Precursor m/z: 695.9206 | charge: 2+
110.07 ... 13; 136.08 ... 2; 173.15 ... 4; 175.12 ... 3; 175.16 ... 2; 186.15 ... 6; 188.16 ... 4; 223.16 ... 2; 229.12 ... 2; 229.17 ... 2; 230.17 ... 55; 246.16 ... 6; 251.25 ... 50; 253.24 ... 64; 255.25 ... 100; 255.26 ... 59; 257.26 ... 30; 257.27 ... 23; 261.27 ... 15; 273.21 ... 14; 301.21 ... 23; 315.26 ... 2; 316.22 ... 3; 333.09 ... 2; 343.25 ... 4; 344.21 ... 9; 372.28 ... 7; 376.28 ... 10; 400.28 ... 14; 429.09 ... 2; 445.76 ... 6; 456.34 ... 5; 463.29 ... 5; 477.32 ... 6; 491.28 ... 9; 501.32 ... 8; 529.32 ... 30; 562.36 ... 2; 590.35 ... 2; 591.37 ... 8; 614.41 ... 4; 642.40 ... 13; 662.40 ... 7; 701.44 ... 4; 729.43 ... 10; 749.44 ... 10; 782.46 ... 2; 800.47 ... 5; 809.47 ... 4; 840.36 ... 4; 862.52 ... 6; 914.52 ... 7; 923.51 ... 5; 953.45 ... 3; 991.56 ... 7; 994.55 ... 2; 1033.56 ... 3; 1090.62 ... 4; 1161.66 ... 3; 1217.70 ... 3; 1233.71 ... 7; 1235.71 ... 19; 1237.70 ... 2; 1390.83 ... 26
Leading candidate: [+229.1629]-AVELSANTK[+229.1629] [near certain, 99%]
Modified residues: a TMT 6/10/11-plex tag on the N-terminus and a TMT 6/10/11-plex tag on K9
Theoretical neutral mass: 1389.8233 Da
Share of listed intensity explained: 36%
Stretches of unproven order: none
Peak assignments: whole tag = 230.17 | a1 = 273.21 | b1 = 301.21 | a2 = 372.28 | y1 = 376.28 | b2 = 400.28 | y2 = 477.32 | a3 = 501.32 | b3 = 529.32 | y3 = 591.37 | a4 = 614.41 | b4 = 642.40 | y4 = 662.40 | a5 = 701.44 | b5 = 729.43 | y5 = 749.44 | b6-H2O = 782.46 | b6 = 800.47 | y6 = 862.52 | b7 = 914.52 | y7 = 991.56 | y8 = 1090.62 | p = 1390.83

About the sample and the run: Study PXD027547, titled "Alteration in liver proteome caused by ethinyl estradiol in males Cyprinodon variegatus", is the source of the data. Organism of origin: Cyprinodon variegatus. Sample details: run type: fraction series; material: liver; sex: male; TMT mix: 5 ethinyl estradiol 100 ng/L pools and 5 solvent control (DMSO) pools; time: 7 days exposure. The enzyme used for digestion was trypsin. The measurements were made on LTQ Orbitrap Elite.